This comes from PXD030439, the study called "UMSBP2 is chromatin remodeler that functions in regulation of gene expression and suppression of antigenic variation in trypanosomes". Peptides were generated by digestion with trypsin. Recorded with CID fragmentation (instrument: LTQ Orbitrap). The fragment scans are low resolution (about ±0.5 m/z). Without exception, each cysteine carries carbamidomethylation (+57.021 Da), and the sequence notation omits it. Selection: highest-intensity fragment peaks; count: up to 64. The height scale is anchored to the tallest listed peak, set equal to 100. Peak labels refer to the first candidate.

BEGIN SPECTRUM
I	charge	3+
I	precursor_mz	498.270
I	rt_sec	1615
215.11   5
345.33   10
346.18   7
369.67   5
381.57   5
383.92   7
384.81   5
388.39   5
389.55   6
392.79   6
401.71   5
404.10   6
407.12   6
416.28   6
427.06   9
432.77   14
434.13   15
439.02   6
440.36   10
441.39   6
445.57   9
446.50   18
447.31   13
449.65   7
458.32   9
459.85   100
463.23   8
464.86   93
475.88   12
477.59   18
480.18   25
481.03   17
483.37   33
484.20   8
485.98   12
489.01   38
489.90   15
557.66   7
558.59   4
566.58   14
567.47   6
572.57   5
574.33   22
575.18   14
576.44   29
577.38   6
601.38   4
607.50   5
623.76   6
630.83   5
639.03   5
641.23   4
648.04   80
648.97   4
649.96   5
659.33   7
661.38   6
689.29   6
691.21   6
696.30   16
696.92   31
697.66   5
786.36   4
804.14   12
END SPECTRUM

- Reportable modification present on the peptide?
  No, none.

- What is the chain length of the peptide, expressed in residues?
  Length: 13 residues.

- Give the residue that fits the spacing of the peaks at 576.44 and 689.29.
  Peak-to-peak difference 112.85; matches leucine or isoleucine (L/I), residue mass 113.08.

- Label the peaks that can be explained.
  * 345.33 = y6++
* 463.23 = a4
* 464.86 = y12+++
* 566.58 = y10++
* 574.33 = b10++
* 576.44 = y5
* 577.38 = y5 13C
* 648.04 = y11++
* 689.29 = y6
* 691.21 = b6
* 696.30 = y12++

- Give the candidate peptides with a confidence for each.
  TPYEAELIETAKK (firm)

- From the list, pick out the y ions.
  y5, y6, y10, y11 and y12.

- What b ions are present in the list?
  b6 and b10.

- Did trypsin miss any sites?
  The missed-cleavage count is 1, with no cut after K12.

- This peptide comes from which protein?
  Fructose-bisphosphate aldolase, glycosomal (ALD, P07752), residues 20 to 32.